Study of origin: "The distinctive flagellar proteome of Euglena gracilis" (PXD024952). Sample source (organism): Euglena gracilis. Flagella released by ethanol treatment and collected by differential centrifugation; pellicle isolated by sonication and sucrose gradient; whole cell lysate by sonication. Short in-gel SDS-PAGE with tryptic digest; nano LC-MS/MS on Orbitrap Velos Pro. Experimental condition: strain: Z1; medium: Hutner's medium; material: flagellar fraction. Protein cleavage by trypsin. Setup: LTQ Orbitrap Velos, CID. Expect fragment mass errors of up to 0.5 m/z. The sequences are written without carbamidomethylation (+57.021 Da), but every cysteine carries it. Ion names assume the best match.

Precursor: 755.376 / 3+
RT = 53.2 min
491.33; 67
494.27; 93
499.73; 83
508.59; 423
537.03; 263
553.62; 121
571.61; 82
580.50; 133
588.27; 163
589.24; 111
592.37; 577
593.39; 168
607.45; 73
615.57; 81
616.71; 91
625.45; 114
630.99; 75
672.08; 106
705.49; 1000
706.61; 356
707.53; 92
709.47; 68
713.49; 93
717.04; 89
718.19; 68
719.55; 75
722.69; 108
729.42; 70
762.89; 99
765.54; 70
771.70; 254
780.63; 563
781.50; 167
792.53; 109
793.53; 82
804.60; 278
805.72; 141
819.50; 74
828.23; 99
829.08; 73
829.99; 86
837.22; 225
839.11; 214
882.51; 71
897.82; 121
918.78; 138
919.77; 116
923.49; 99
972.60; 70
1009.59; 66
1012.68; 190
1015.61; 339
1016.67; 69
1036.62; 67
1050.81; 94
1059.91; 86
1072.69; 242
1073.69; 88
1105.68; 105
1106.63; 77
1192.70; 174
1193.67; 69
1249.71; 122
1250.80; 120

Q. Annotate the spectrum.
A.
  491.33 y4
  592.37 y5 +T
  705.49 y6 +I
  804.60 y7 +V
  1015.61 y9 +PN
  508.59 y9^2
  1072.69 y10 +G
  537.03 y10^2
  580.50 y11^2 +S
  630.99 y12^2 +T
  765.54 y15^2 +GPD
  839.11 y16^2 +F
  792.53 b6
  1105.68 b9 +PDT
  553.62 b9^2
  1192.70 b10 +S
  1249.71 b11 +G
  625.45 b11^2
  780.63 b14^2 +PNV
  837.22 b15^2 +I
  1059.91 b19^2 or y19-H2O^2
  593.39 y5+i
  706.61 y6+i
  805.72 y7+i
  1016.67 y9+i
  1073.69 y10+i
  1106.63 b9+i
  1193.67 b10+i
  1250.80 b11+i

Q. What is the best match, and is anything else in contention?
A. KIWCFGPDTSGPNVITDQTK
How sure: 0.99

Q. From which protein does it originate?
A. Elongation factor 2 (EF2, Q9M655), residues 604 to 623.

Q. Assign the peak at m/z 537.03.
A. The signal at m/z 537.03 corresponds to y10^2, namely the last 10 residues (GPNVITDQTK), charge 2+.